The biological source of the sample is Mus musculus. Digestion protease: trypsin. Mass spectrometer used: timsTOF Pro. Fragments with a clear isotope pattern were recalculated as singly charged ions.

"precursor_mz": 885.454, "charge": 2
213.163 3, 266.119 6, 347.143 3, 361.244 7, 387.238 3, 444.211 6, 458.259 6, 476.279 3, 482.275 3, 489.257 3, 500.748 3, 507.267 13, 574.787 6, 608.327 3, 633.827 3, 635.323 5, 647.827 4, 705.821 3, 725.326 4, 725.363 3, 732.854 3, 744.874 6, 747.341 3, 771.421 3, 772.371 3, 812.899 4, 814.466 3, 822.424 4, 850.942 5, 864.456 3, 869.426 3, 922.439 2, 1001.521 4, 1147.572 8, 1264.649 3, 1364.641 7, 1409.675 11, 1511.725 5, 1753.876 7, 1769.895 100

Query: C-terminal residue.
Lysine (K)

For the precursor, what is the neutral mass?
1768.893 Da, found by subtracting 1.00728 from the m/z and multiplying the difference by 2.

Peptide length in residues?
15 residues.

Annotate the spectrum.
b3 = 266.119; y3 = 361.244; b8^2 = 444.211; y4-18 = 458.259; y4 = 476.279; b5-18 = 489.257; b9^2 = 500.748; b5 = 507.267; b6 = 635.323; b11^2 = 647.827; b13-17^2 = 747.341; b7 = 772.371; y13-17^2 = 812.899; b10 = 1147.572; b12 = 1409.675; precursor = 1769.895

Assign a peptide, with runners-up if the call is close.
AGHQLQHDLFFDTLK
Match probability: 0.99
Alternative assignments: -

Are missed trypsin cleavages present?
The peptide contains none.

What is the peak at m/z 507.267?
mz=507.267; ion=b5; description=the first 5 residues (AGHQL), charge 1+

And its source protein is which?
Glycine dehydrogenase (decarboxylating), mitochondrial (Gldc, Q91W43), residues 430 to 444.